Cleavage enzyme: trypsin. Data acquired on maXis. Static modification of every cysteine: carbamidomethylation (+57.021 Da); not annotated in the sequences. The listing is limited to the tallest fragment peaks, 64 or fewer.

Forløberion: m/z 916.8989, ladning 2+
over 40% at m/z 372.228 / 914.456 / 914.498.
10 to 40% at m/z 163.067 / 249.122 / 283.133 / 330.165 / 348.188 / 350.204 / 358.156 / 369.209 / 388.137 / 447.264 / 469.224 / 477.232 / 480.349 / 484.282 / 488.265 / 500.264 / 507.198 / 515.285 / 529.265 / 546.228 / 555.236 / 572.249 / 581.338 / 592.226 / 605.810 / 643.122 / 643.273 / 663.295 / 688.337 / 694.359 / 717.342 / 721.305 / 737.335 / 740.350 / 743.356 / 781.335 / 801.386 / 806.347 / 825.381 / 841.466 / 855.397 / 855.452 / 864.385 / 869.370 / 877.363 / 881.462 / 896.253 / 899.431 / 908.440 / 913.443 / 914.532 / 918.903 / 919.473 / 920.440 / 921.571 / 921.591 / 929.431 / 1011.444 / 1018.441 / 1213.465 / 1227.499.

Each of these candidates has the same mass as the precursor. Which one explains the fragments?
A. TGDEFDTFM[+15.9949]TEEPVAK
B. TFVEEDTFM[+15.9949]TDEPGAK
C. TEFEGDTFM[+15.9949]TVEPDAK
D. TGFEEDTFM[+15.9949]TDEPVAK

B, which is TFVEEDTFM[+15.9949]TDEPGAK. Matched b and y ions by option: 1 for A, 9 for B, 0 for C and 0 for D.

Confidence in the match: 99%
Matched peaks: b2 249.122; b3 348.188; y4 372.228; b4 477.232; y7 717.342; b6 721.305; y8 864.385; y9 1011.444; y11 1227.499